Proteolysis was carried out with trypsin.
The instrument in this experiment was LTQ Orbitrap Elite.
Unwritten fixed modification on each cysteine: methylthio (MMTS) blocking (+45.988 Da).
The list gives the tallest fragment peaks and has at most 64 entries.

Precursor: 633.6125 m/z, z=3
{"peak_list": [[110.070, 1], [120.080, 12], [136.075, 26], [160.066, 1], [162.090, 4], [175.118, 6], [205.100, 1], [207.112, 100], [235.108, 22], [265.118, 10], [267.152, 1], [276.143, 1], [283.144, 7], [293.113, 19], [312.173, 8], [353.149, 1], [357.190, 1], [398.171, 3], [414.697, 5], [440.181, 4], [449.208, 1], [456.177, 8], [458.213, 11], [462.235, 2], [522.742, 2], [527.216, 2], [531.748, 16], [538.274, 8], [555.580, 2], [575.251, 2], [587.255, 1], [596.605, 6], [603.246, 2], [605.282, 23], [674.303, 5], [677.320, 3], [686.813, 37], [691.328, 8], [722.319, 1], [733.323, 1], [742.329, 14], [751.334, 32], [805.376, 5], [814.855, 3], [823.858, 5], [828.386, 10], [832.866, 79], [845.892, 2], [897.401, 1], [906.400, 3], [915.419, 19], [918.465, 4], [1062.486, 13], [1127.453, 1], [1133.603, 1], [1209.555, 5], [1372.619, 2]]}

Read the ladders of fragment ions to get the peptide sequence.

With m/z 633.6125 and charge 3+, the precursor has a neutral mass of 1897.816 Da.

With water plus a proton (19.018) as the starting point, the y ladder from the C-terminus reads:
y1 175.118: +156.100 = R
y? 538.274: +363.156 = a gap that this step does not resolve
y? 691.328: +153.054 = H(+15.99)
y? 828.386: +137.058 = H
y? 915.419: +87.033 = S
y? 1062.486: +147.067 = F
y? 1209.555: +147.069 = F
y? 1372.619: +163.064 = Y
From the last y ion to the whole peptide (MH+): 526.20 = a gap that this step does not resolve

The b ladder begins at 1.007 (a proton) and is read from the N-terminus:
b2 235.108: +234.101 = a gap consistent with A + Y, or F + S, or H + P
b3 398.171: +163.063 = Y
b4 527.216: +129.045 = E

Combined: <234.101>YEYFFSHH[+15.9949]<363.156>R. These steps give only the mass of each gap.

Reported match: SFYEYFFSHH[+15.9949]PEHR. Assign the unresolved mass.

The gap of 234.101 is SF, calculated 234.100.
The gap of 363.156 is PEH, calculated 363.154.
Peptide mass: 1897.817 Da (calculated).

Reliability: 85%
Fragment assignments: y1+ (175.118) | y4+ (538.274) | y5+ (691.328) | y6+ (828.386) | y6++ (414.697) | y7+ (915.419) | y7++ (458.213) | y8+ (1062.486) | y8++ (531.748) | y9+ (1209.555) | y9++ (605.282) | y10+ (1372.619) | y10++ (686.813) | y11++ (751.334) | y12++ (832.866) | y12+++ (555.580) | y13++ (906.400) | b2+ (235.108) | b3+ (398.171) | b4+ (527.216) | y5-NH3+ (674.303) | y7-H2O+ (897.401) | y7-H2O++ (449.208) | y8-H2O++ (522.742) | y11-H2O++ (742.329) | y12-H2O++ (823.858) | a2+ (207.112) | int(YE-CO) (265.118) | int(YE) (293.113) | int(FYE) (440.181) | int(YEY) (456.177) | int(FYEY) (603.246) | Imm-H (110.070) | Imm-F (120.080) | Imm-Y (136.075)